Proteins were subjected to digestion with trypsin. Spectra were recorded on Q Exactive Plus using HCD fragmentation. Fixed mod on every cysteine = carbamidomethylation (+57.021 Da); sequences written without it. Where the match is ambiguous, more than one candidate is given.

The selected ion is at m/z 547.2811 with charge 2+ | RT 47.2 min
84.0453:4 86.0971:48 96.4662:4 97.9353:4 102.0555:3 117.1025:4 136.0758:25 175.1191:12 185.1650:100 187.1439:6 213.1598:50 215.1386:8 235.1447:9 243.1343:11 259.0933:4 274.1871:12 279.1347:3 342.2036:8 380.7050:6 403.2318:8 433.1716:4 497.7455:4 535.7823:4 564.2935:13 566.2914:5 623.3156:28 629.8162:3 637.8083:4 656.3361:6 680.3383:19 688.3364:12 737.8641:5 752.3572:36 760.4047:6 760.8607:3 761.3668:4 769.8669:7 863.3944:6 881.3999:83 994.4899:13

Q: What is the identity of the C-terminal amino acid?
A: The residue is arginine (R).

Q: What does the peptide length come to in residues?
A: The peptide has 9 residues.

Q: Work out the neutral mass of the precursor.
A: First m/z − 1.00728, then × 2: 1092.548 Da.

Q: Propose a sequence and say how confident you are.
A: VLEEGYEVR (prob. 99%)

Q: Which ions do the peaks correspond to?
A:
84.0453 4 Imm-E-18
86.0971 48 Imm-L/I
96.4662 4 n/a
97.9353 4 n/a
102.0555 3 Imm-E
117.1025 4 n/a
136.0758 25 Imm-Y
175.1191 12 y1
185.1650 100 a2
187.1439 6 n/a
213.1598 50 b2
215.1386 8 LE-28 internal
235.1447 9 n/a
243.1343 11 LE internal
259.0933 4 EE internal
274.1871 12 y2
279.1347 3 n/a
342.2036 8 b3
380.7050 6 n/a
403.2318 8 y3
433.1716 4 n/a
497.7455 4 y8(2+)
535.7823 4 n/a
564.2935 13 n/a
566.2914 5 y4
623.3156 28 y5
629.8162 3 n/a
637.8083 4 n/a
656.3361 6 n/a
680.3383 19 n/a
688.3364 12 n/a
737.8641 5 n/a
752.3572 36 y6
760.4047 6 n/a
760.8607 3 n/a
761.3668 4 n/a
769.8669 7 n/a
863.3944 6 y7-18
881.3999 83 y7
994.4899 13 y8

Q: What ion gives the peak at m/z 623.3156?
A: The annotation at m/z 623.3156 is y5, which stands for the last 5 residues (GYEVR), charge 1+.

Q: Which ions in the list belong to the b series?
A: b2 and b3.

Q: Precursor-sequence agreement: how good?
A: Calculated m/z: 547.2798; error: +2.3 ppm.